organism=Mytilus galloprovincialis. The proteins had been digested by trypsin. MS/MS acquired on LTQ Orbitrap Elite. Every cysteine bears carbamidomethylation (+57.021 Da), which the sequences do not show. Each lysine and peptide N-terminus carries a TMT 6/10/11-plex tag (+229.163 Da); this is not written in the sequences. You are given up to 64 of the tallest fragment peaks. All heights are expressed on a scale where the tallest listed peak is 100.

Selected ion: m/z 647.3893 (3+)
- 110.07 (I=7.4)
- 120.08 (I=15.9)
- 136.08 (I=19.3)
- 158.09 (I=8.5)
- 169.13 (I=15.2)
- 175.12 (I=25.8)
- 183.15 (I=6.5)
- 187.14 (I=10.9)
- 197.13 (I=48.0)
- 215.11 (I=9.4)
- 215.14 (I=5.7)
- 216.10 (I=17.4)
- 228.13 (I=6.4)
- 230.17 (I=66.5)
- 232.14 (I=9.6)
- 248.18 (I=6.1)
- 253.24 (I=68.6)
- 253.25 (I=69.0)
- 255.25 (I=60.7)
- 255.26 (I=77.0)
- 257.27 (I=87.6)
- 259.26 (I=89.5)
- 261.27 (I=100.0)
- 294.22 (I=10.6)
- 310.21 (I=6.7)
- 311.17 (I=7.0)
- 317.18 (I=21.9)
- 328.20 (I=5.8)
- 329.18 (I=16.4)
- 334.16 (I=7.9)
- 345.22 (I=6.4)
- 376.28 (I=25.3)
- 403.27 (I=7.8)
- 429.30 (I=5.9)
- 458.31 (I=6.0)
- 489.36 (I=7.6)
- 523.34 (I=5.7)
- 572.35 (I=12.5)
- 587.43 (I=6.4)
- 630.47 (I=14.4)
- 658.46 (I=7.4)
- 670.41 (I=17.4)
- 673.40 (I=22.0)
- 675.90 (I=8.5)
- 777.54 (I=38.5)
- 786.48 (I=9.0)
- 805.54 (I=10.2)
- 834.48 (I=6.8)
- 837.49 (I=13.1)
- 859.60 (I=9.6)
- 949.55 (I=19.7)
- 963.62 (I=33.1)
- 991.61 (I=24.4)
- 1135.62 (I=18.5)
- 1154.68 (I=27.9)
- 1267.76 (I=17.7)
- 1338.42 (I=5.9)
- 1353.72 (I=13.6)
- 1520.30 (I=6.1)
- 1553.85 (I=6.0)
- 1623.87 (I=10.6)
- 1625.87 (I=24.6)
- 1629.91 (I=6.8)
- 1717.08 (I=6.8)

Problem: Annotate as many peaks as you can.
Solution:
mz,ion
175.12,y1 +R
232.14,y2 +G
345.22,y3 +I
458.31,y4 +I
572.35,y5 +N
673.40,y6 +T
786.48,y7 +L
949.55,y8 +Y
1135.62,y9 +W
1353.72,y11 +AF
587.43,b1 +K
294.22,b1^2
658.46,b2 +A
805.54,b3 +F
403.27,b3^2
991.61,b4 +W
1154.68,b5 +Y
1267.76,b6 +L
158.09,y1-NH3
215.11,y2-NH3
328.20,y3-NH3
675.90,b7-H2O^2
630.47,a2
777.54,a3
963.62,a4
311.17,int(LTN-H2O)
329.18,int(LTN)
120.08,imm. F
136.08,imm. Y
230.17,tag ion

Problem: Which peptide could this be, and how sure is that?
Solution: KAFWYLTNIIGR
Posterior probability: 0.99

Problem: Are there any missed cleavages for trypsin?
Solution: Uncut after K1; total 1.

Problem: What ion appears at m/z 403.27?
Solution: What appears at m/z 403.27 is b3^2, namely the first 3 residues (KAF), charge 2+.

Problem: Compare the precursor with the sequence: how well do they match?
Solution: Calculated m/z: 647.3889; error: +0.6 ppm.